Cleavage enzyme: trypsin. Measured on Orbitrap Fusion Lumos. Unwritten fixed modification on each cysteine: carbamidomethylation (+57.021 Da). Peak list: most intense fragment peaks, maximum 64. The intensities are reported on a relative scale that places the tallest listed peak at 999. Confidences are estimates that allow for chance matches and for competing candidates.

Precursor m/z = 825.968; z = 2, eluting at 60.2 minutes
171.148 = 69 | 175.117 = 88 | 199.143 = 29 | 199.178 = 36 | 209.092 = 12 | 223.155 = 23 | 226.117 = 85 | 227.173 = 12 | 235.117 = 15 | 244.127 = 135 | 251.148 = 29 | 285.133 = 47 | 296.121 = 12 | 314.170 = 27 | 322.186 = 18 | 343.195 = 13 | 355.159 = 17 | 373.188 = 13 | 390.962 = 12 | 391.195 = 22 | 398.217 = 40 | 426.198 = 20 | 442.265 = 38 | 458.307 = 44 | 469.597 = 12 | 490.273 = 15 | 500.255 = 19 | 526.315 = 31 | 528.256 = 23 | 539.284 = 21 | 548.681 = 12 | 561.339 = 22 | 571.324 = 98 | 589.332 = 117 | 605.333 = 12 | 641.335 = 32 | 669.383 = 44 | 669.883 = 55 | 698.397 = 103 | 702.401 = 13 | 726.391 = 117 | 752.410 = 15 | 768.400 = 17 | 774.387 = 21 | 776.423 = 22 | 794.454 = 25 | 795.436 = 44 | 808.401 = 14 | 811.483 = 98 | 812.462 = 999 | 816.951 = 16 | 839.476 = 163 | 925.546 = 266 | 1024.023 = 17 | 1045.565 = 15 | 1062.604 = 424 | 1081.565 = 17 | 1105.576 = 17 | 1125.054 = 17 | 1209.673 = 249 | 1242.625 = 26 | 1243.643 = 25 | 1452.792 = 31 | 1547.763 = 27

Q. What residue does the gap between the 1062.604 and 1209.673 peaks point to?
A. The step is 147.069; phenylalanine (F) has residue mass 147.068 and matches it.

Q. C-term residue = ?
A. Arginine, i.e. R.

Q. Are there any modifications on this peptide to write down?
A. No modifications to list.

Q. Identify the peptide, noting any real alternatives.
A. VVDKFHIPQEALVR, probability 99%

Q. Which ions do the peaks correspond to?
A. 171.148 a2, 175.117 y1, 199.143 b2, 223.155 internal-HI-CO, 226.117 internal-PQ, 244.127 internal-DK, 251.148 internal-HI, 285.133 internal-FH, 314.170 b3, 343.195 internal-VDK, 355.159 internal-PQE, 391.195 internal-DKF, 398.217 y7-NH3 2+, 426.198 internal-PQEA, 442.265 b4, 458.307 y4, 526.315 internal-KFHI, 528.256 internal-DKFH, 539.284 internal-PQEAL, 561.339 a5, 571.324 b5-H2O, 589.332 b5, 605.333 y10 2+, 669.383 y11 2+, 669.883 y11 2+ M+1, 698.397 a6, 726.391 b6, 794.454 y7-H2O, 795.436 y7-NH3, 811.483 a7, 812.462 y7, 839.476 b7, 925.546 y8, 1045.565 y9-NH3, 1062.604 y9, 1209.673 y10, 1452.792 y12

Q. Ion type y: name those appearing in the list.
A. y1, y4, y7, y8, y9, y10, y11 and y12.

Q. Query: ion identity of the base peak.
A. Ion y7 is the peak at m/z 812.462: the last 7 residues (PQEALVR), charge 1+.